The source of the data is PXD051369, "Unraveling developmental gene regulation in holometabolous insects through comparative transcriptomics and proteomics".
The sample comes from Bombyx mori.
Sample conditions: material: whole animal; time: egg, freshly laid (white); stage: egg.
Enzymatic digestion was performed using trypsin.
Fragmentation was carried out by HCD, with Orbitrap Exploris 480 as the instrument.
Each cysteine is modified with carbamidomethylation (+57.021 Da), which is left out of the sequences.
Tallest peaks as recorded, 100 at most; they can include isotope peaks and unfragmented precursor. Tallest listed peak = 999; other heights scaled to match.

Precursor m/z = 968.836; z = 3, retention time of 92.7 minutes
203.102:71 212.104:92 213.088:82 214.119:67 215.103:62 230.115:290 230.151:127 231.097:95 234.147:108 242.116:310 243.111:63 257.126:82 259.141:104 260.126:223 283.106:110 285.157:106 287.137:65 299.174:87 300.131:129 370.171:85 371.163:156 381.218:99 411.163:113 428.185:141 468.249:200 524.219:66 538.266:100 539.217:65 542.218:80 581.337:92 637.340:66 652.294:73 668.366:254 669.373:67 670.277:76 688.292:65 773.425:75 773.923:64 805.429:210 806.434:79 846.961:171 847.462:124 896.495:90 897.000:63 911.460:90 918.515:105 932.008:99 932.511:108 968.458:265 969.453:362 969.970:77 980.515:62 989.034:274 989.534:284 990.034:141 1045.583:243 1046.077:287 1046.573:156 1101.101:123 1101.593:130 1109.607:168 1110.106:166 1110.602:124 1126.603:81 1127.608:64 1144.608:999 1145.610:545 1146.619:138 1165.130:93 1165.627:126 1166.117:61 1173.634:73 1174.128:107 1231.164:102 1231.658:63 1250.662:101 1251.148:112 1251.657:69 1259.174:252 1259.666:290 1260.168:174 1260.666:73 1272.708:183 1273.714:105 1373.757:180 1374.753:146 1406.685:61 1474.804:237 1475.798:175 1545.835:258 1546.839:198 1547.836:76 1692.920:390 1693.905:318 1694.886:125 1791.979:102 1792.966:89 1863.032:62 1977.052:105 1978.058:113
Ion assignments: {"234.147": "y2 +SK", "381.218": "y3 +F", "468.249": "y4 +S", "581.337": "y5 +L", "668.366": "y6 +S", "805.429": "y7 +H", "918.515": "y8 +I", "1144.608": "y10 +PE", "1272.708": "y11 +K", "1373.757": "y12 +T", "1474.804": "y13 +T", "1545.835": "y14 +A", "773.425": "y14(2+)", "1692.920": "y15 +F", "846.961": "y15(2+)", "1791.979": "y16 +V", "896.495": "y16(2+)", "1863.032": "y17 +A", "932.008": "y17(2+)", "1977.052": "y18 +N", "989.034": "y18(2+)", "1045.583": "y19(2+) +I", "1109.607": "y20(2+) +Q", "1173.634": "y21(2+) +Q", "1259.174": "y23(2+) +GN", "260.126": "b3 +SAT", "1126.603": "y10-H2O", "980.515": "y18-NH3(2+)", "1101.101": "y20-NH3(2+)", "1165.130": "y21-NH3(2+)", "1250.662": "y23-NH3(2+)", "242.116": "b3-H2O", "370.171": "b4-H2O", "371.163": "b4-NH3", "428.185": "b5-NH3", "542.218": "b6-NH3", "670.277": "b7-NH3", "203.102": "internal TT", "212.104": "internal TQ-H2O", "230.115": "internal TQ", "230.151": "internal TK", "243.111": "internal NQ", "257.126": "internal QQ", "285.157": "internal NAV", "287.137": "internal TQG", "299.174": "internal INA", "300.131": "internal QGN", "669.373": "y6+i", "773.923": "y14(2+)+i", "806.434": "y7+i", "847.462": "y15(2+)+i", "897.000": "y16(2+)+i", "932.511": "y17(2+)+i", "989.534": "y18(2+)+i", "990.034": "y18(2+)+2i", "1046.077": "y19(2+)+i", "1046.573": "y19(2+)+2i", "1110.106": "y20(2+)+i", "1110.602": "y20(2+)+2i", "1127.608": "y10-H2O+i", "1145.610": "y10+i", "1146.619": "y10+2i", "1165.627": "y21-NH3(2+)+i", "1174.128": "y21(2+)+i", "1259.666": "y23(2+)+i", "1260.168": "y23(2+)+2i", "1260.666": "y23(2+)+3i", "1273.714": "y11+i", "1374.753": "y12+i", "1475.798": "y13+i", "1546.839": "y14+i", "1547.836": "y14+2i", "1978.058": "y18+i"}
ID: SATQGNQQINAVFATTKPEIHSLSFSK
Assignment confidence: firm, 99%
Competing matches: nothing close
Modified residues: none; Chemical formula: C127H202N36O42; Monoisotopic mass: 2903.4777 Da; Matched intensity: 80%; Backbone bonds with an ion: 21 of 26; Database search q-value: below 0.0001; Observed mass: 2903.486 Da